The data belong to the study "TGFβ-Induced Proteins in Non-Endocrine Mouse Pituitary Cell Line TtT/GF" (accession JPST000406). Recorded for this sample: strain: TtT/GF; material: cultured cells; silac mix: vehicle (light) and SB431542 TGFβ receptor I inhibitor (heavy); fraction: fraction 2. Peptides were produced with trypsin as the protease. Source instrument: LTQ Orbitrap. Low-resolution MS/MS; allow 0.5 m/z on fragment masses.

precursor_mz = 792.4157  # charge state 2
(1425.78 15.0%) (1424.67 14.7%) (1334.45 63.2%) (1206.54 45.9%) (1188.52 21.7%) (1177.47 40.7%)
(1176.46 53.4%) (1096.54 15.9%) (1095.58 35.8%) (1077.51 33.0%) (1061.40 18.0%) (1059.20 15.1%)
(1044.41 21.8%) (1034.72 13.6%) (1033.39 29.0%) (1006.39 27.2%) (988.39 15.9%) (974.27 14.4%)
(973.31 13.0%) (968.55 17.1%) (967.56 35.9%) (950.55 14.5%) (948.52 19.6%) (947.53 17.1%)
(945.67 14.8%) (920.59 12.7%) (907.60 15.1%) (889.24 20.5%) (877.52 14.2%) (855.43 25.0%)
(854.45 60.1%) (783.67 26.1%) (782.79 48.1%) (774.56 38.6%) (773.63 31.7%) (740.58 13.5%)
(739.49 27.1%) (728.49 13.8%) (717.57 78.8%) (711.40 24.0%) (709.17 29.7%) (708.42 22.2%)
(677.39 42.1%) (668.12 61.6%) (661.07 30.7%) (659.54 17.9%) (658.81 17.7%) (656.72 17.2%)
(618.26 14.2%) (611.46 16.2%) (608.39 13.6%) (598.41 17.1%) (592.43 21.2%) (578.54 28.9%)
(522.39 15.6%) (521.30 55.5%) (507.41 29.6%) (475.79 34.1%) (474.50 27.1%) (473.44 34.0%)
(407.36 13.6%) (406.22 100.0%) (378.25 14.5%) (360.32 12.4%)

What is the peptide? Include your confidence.
* TYEEIASLVAEQPK(+6) - 0.99

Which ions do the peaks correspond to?
378.25 y3
507.41 y4
677.39 y6
877.52 y8
948.52 y9
1061.40 y10
907.60 b8
1006.39 b9
1077.51 b10
1206.54 b11
1334.45 b12
360.32 y3-H2O
618.26 b5-H2O
988.39 b9-H2O
1188.52 b11-H2O
608.39 a5

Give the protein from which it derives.
Sorting nexin-9 (Snx9, Q91VH2), residues 470 to 483.

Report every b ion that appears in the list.
b8, b9, b10, b11 and b12.

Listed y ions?
y3, y4, y6, y8, y9 and y10.

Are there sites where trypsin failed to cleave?
Missed sites: 0.